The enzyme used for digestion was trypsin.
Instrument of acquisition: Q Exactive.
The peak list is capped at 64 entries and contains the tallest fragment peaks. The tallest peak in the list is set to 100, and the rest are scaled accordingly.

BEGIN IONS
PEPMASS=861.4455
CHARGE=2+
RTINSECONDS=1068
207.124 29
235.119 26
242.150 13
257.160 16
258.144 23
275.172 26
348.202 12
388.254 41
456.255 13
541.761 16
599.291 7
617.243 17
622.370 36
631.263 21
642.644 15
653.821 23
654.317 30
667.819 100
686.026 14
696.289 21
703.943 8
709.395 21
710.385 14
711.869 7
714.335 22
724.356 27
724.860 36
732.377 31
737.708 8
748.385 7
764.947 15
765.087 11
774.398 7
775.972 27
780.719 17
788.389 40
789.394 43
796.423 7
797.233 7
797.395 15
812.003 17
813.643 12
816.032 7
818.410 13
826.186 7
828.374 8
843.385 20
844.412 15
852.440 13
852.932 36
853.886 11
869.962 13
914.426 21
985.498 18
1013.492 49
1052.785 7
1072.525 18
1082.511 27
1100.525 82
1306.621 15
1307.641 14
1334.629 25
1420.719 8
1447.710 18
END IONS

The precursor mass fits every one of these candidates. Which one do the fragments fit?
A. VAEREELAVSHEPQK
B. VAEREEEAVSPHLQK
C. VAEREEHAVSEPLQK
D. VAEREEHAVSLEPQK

(B)
Totals of matched b and y ions: 7 for A, 17 for B, 10 for C and 7 for D.

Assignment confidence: 99%
Explained peaks:
b12²⁺: 667.819
b10: 1100.525
b9: 1013.492
y3: 388.254
b14²⁺: 788.389
y5: 622.370
b13²⁺ 13C: 724.860
precursor-NH3²⁺: 852.932
internal-PH-CO: 207.124
b10-H2O: 1082.511
b13²⁺: 724.356
internal-PH: 235.119
y2: 275.172
b12: 1334.629
y2-NH3: 258.144
b6: 714.335
y6: 709.395
b8: 914.426
b7: 843.385
b13: 1447.710
a10: 1072.525
a9: 985.498
b10-H2O²⁺: 541.761
y2-H2O: 257.160
precursor-H2O²⁺: 852.440
internal-LQ: 242.150
b4: 456.255
internal-PHL: 348.202
y12²⁺: 711.869
b11²⁺: 599.291